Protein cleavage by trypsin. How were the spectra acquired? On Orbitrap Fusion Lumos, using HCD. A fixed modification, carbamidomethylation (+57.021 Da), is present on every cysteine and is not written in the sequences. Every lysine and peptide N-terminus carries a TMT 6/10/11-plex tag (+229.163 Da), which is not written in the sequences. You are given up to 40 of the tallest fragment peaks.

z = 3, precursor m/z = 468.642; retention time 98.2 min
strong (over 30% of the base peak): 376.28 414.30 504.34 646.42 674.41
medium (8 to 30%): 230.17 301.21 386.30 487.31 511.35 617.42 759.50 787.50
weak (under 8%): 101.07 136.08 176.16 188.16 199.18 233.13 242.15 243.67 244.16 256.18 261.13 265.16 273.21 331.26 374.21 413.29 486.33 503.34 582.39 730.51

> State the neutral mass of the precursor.
The m/z less the proton mass (1.00728), all multiplied by 3, is 1402.904 Da.

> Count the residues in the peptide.
8 residues in total.

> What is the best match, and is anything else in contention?
ALPYLIQK
Confidence: very strong

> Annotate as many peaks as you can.
  414.30 b2+
  674.41 b4+
  504.34 y2+
  376.28 y1+
  646.42 a4+
  301.21 b1+
  617.42 y3+
  487.31 y2-NH3+
  230.17 tag ion
  787.50 b5+
  511.35 b3+
  759.50 a5+
  386.30 a2+
  273.21 a1+
  486.33 y2-H2O+
  244.16 y2-NH3++
  730.51 y4+
  233.13 int(PY-CO)
  374.21 int(LPY)
  261.13 int(PY)
  101.07 immonium Q
  242.15 int(IQ)
  136.08 immonium Y

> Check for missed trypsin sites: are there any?
Count: 0.